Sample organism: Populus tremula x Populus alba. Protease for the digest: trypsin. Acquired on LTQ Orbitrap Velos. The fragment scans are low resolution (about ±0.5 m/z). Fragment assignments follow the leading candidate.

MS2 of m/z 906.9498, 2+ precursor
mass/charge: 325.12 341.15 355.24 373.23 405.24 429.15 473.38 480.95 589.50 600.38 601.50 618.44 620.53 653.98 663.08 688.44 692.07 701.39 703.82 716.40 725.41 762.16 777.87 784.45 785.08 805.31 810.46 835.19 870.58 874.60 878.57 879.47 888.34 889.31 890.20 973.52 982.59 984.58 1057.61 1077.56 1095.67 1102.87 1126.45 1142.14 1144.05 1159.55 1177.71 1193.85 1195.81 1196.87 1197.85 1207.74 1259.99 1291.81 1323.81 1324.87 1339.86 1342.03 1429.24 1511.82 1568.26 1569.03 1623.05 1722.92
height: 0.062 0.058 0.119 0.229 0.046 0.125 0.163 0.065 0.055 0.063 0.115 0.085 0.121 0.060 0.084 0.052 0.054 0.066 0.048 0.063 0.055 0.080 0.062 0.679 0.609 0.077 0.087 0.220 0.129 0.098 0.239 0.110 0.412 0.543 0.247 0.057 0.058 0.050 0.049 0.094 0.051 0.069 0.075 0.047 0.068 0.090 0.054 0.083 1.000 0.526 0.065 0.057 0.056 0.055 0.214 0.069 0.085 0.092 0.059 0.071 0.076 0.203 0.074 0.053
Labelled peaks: 473.38 (y4) | 620.53 (y5 +F) | 1195.81 (y10) | 1323.81 (y11 +Q) | 784.45 (y13++ +PF) | 835.19 (y14++ +T) | 618.44 (b5) | 878.57 (b7 +PY) | 1193.85 (b10 +SEV) | 1177.71 (y10-H2O) | 589.50 (y10-H2O++) | 600.38 (b5-H2O) | 601.50 (b5-NH3) | 1077.56 (b9-NH3) | 879.47 (b7 M+1) | 1196.87 (y10 M+1) | 1324.87 (y11 M+1)
Candidates, best first:
- [Carbamidomethyl]-STPFQPYSEVFGLQR: 80%